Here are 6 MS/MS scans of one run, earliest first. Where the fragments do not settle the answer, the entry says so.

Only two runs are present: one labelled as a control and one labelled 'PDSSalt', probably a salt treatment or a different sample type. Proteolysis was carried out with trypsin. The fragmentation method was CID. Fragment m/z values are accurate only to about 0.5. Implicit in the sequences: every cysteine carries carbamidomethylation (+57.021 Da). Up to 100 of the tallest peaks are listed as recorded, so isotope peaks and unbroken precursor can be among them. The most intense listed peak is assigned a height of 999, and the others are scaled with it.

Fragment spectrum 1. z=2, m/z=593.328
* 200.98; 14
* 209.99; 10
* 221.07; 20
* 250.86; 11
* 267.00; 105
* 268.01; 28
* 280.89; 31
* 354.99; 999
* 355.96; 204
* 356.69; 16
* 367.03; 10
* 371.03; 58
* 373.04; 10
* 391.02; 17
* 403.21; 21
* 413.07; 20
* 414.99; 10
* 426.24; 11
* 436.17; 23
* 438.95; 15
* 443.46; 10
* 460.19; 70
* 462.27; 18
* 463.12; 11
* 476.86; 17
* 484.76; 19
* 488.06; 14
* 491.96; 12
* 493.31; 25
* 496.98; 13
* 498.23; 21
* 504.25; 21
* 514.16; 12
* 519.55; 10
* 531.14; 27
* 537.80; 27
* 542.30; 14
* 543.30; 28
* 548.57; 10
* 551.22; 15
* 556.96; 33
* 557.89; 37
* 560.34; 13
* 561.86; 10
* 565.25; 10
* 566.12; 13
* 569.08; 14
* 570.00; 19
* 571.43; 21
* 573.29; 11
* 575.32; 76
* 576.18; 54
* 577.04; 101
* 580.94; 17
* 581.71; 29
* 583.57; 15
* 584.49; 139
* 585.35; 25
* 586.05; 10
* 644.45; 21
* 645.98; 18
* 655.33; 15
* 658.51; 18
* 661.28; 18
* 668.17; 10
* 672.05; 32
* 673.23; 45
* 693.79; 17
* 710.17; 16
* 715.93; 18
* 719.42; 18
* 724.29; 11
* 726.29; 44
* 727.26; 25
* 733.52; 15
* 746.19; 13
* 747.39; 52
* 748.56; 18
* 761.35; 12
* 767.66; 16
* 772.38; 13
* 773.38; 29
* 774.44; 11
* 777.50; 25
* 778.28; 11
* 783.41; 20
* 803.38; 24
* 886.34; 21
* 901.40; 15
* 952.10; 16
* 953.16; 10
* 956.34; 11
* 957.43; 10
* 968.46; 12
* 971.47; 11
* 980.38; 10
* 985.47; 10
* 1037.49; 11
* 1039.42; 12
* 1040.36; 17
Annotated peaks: 403.21 y4 | 460.19 y5 +G | 531.14 y6 +A | 644.45 y7 +L | 773.38 y8 +E | 886.34 y9 +L | 493.31 y10++ +V | 557.89 y11++ +E | 413.07 b4 | 726.29 b7 +ELA | 584.49 parent-H2O++ | 727.26 b7 isotope | 774.44 y8 isotope
Assignment: AEVLELAGNAAK
Reliability: 0.90
PTMs: none
Elemental formula: C51H88N14O18
Cleavages seen: 8 of 11
Peptide ends: one end was not made by the enzyme

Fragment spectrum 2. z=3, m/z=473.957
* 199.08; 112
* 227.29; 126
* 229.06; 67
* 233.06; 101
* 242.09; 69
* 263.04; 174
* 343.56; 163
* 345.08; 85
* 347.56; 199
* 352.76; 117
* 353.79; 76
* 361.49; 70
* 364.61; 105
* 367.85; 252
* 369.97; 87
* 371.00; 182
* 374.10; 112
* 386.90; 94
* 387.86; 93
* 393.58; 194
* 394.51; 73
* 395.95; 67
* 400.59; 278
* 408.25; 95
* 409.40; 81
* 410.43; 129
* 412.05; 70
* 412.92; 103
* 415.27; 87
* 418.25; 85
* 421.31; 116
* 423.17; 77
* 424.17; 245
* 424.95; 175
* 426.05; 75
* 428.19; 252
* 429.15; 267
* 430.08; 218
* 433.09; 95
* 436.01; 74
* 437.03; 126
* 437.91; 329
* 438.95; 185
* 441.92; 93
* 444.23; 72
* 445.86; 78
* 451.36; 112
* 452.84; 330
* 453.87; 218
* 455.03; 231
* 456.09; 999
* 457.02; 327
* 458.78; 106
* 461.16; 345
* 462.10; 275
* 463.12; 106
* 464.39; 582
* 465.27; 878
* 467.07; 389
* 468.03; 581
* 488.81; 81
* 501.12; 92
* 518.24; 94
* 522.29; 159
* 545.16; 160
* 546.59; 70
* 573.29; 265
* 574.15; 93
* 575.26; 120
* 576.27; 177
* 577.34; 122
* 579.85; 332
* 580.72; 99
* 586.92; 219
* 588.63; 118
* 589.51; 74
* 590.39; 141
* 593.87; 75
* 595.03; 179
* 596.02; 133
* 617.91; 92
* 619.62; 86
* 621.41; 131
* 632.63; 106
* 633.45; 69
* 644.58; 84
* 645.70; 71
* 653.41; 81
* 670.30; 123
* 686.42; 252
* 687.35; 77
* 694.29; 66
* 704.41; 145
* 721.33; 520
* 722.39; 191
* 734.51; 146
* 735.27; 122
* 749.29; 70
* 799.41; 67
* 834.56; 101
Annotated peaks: 444.23 y4 | 573.29 y5 +E | 686.42 y6 +L | 799.41 y7 +I | 653.41 y12++ | 227.29 b4++ | 621.41 b6 +PA | 734.51 b7 +I | 367.85 b7++ | 488.81 b9++ +LE | 593.87 b11++ +IP | 468.03 parent-H2O+++ | 574.15 y5 isotope | 687.35 y6 isotope
Assignment: NKPIPAILEIPSK
Reliability: 0.99
PTMs: none
Elemental formula: C66H114N16O18
Cleavages seen: 7 of 12
Peptide ends: one end was not made by the enzyme

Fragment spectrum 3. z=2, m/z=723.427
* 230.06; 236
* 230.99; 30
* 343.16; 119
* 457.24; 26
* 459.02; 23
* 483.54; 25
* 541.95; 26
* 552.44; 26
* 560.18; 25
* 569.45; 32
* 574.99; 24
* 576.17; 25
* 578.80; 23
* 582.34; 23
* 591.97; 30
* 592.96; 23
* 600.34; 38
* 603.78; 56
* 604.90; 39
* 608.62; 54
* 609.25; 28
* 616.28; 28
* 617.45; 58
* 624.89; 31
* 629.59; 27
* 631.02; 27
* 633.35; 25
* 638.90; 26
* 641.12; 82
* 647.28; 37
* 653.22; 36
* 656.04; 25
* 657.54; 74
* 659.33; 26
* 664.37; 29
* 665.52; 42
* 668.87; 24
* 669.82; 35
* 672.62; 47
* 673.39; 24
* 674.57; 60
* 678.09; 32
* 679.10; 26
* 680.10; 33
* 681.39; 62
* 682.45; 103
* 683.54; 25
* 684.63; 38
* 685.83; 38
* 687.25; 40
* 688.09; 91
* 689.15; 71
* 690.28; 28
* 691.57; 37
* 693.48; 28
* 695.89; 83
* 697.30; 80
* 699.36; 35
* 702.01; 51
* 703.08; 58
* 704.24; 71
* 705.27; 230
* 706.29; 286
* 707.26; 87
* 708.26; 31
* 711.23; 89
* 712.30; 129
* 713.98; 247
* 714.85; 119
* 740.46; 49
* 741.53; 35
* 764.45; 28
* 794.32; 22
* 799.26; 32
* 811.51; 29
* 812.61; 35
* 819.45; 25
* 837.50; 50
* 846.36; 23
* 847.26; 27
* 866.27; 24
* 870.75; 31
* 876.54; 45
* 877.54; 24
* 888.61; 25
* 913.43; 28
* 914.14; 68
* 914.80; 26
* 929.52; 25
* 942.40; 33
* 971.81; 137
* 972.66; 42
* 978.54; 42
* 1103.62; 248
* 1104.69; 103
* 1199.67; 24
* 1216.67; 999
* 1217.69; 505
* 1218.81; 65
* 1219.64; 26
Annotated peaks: 230.06 y2 +PN | 343.16 y3 +I | 764.45 y8 | 978.54 y10 +TI | 682.45 b7 | 1103.62 b12 | 1216.67 b13 +I | 664.37 b7-H2O | 929.52 b10-H2O | 683.54 b7 isotope | 1104.69 b12 isotope | 1217.69 b13 isotope
Assignment: LLAGITIAHGGVIPN
Reliability: 0.99
PTMs: none
Elemental formula: C66H112N18O18
Cleavages seen: 4 of 14
Peptide ends: one end was not made by the enzyme

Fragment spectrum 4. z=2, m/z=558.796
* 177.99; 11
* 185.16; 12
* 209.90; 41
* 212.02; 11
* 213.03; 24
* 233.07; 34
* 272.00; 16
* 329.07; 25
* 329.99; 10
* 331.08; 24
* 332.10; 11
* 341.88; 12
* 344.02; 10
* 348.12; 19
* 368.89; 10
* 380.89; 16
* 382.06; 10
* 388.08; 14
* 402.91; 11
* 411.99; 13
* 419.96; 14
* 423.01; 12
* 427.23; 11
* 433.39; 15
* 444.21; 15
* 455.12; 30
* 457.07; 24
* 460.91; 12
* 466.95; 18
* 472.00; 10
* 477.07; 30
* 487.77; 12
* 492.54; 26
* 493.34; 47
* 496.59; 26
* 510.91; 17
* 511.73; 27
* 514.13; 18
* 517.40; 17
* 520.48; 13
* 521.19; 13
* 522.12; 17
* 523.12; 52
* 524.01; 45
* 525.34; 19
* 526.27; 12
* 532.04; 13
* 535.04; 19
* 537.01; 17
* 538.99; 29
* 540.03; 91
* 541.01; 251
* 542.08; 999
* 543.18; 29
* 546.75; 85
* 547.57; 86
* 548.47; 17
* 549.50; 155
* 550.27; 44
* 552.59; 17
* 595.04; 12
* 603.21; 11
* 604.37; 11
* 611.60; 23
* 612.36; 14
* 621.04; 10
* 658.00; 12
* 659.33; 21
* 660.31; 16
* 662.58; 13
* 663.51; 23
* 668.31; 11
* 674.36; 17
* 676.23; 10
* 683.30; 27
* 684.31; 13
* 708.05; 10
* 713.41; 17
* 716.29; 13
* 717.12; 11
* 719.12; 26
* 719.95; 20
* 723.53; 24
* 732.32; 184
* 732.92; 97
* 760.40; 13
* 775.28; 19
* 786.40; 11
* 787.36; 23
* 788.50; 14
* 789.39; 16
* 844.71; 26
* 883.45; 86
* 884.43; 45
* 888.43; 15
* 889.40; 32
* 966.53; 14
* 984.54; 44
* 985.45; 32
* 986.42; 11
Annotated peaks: 233.07 y2 +TL | 659.33 y6 | 213.03 b2 +IV | 457.07 b4 +ED | 683.30 b6 +PE | 883.45 b8 +SL | 549.50 parent-H2O++ | 684.31 b6 isotope | 884.43 b8 isotope
Assignment: IVEDPESLTL selected as M+1
Reliability: 0.55
Close rivals: another sequence or form, probability 0.45

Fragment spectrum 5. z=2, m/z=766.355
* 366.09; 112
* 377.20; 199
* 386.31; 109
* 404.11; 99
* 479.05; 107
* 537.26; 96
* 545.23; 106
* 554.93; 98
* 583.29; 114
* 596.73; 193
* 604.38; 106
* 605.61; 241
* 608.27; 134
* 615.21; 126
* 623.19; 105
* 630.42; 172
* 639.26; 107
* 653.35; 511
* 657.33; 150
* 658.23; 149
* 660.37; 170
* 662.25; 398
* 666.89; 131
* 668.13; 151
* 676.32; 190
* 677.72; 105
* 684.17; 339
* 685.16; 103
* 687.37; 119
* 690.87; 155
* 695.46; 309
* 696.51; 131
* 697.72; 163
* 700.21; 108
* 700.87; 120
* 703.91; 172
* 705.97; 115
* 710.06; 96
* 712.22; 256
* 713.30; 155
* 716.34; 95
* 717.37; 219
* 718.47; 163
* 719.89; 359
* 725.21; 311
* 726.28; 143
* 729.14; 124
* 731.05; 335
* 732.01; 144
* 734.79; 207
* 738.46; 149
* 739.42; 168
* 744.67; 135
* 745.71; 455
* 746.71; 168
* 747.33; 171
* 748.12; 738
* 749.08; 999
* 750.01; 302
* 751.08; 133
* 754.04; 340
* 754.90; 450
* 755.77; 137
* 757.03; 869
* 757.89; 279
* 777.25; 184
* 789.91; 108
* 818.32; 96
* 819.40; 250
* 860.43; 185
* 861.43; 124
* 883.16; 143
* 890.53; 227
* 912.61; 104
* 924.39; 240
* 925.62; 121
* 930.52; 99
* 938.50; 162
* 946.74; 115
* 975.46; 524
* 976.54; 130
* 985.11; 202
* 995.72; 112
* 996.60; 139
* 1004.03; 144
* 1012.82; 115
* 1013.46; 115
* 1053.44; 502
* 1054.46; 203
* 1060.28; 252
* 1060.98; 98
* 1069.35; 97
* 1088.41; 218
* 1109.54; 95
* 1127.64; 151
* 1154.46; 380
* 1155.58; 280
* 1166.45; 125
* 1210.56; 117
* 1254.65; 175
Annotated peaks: 676.32 y6 | 777.25 y7 +T | 924.39 y8 +F | 1053.44 y9 +E | 1166.45 y10 +I | 366.09 b3 +FAF | 608.27 b5 +IE | 757.03 parent-H2O++ | 1054.46 y9 isotope
Assignment: FAFIEFTDEEGAR
Reliability: 0.30
Close rivals: another sequence or form, probability 0.70

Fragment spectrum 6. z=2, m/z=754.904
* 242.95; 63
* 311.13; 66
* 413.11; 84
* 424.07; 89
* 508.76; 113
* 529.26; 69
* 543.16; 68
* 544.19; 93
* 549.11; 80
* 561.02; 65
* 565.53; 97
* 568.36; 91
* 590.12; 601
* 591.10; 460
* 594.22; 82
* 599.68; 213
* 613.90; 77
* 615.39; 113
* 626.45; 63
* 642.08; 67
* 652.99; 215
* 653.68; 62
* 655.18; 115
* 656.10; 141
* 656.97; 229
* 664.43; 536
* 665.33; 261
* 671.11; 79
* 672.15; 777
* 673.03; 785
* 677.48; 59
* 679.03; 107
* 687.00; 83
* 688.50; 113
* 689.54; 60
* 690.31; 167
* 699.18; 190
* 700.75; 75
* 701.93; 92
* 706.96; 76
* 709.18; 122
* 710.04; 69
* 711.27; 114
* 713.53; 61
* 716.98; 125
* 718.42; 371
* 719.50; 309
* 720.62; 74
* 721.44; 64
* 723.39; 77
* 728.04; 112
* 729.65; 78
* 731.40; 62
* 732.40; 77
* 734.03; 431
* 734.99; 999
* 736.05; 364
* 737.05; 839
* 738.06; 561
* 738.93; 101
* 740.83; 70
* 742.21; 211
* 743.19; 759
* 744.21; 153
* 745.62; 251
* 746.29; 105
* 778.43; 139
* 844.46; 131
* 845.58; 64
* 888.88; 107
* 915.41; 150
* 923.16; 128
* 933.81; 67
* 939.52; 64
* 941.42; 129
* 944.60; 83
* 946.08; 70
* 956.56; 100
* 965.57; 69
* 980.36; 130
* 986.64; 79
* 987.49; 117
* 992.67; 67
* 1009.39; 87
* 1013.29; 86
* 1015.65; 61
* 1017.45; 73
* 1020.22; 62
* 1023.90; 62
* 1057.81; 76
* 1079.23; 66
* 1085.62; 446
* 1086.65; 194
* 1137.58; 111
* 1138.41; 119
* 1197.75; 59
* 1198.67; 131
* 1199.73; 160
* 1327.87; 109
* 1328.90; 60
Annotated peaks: 311.13 y2 +EY | 424.07 y3 +L | 594.22 y5 +AV | 778.43 y7 +LA | 941.42 y8 +Y | 1137.58 y10 +PV | 568.36 b7 | 731.40 b8 +Y | 844.46 b9 +L | 915.41 b10 +A | 986.64 b11 +A | 1085.62 b12 +V | 1198.67 b13 +L | 1327.87 b14 +E | 713.53 b8-H2O | 845.58 b9 isotope | 1086.65 b12 isotope | 1328.90 b14 isotope
Assignment: VGSGAPVYLAAVLEY
Reliability: 0.90
PTMs: none
Elemental formula: C71H109N15O21
Cleavages seen: 9 of 14
Peptide ends: one end was not made by the enzyme